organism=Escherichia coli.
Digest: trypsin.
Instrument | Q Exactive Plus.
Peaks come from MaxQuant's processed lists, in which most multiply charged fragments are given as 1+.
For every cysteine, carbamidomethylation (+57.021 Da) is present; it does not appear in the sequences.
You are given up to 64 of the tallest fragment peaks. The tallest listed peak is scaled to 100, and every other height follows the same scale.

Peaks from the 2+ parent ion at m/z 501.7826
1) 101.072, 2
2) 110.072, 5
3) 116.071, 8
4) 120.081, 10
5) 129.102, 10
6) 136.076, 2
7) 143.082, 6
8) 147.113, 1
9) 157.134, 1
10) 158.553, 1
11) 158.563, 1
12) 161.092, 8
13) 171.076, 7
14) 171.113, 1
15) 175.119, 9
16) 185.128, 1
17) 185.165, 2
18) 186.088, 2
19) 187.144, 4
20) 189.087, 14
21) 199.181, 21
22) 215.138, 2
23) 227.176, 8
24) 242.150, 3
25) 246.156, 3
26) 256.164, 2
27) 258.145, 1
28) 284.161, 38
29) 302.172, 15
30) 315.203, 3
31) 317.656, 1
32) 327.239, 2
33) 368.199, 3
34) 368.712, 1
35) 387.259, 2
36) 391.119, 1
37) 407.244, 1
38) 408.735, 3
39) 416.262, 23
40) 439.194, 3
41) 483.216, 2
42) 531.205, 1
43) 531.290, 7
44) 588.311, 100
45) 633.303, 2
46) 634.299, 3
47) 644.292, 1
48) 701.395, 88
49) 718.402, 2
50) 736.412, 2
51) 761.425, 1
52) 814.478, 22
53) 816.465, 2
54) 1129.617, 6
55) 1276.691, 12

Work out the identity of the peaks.
y1 +R at 175.119, y4 +AAV at 416.262, y5 +D at 531.290, y6 +G at 588.311, y7 +I at 701.395, y8 +I at 814.478, b2 +ST at 189.087, b3 +I at 302.172, b2-H2O at 171.076, b3-H2O at 284.161, a2 at 161.092, internal AA at 143.082, internal IG at 171.113, internal TI-CO at 187.144, internal II-CO at 199.181, internal TI at 215.138, internal II at 227.176, internal AAV at 242.150

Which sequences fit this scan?
- STIIGDAAVR: 99%

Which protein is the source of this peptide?
Arginine--tRNA ligase (argS, Q8XCH2), residues 135 to 144.

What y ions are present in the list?
y1, y4, y5, y6, y7 and y8.